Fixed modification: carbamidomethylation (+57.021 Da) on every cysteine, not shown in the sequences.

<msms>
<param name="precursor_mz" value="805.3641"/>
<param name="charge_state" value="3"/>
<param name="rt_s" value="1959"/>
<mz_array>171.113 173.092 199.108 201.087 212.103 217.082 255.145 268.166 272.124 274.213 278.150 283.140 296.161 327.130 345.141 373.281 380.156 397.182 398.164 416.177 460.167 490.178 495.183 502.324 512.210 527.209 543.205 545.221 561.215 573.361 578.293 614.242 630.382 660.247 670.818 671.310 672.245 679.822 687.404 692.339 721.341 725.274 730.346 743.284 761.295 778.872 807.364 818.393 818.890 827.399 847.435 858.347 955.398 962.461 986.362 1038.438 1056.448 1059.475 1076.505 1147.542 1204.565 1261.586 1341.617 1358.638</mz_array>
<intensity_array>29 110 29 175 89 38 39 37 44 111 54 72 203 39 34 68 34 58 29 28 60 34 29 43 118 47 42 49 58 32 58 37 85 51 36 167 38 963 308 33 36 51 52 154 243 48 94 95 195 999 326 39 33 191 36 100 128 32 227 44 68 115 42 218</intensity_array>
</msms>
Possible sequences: none found
Observed mass: 2413.070 Da

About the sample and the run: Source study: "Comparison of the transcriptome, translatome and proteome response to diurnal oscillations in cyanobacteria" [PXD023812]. Taxon: Synechocystis sp. PCC 6803 substr. GT-I. The sample: strain: PCC 6803 substrain GT-I; material: cells; medium: BG-11; setting: turbidostat photobioreactor, artificial day-night light regime, 7% CO2. Proteins were cut into peptides with trypsin. MS instrument: Q Exactive HF | fragmentation: HCD.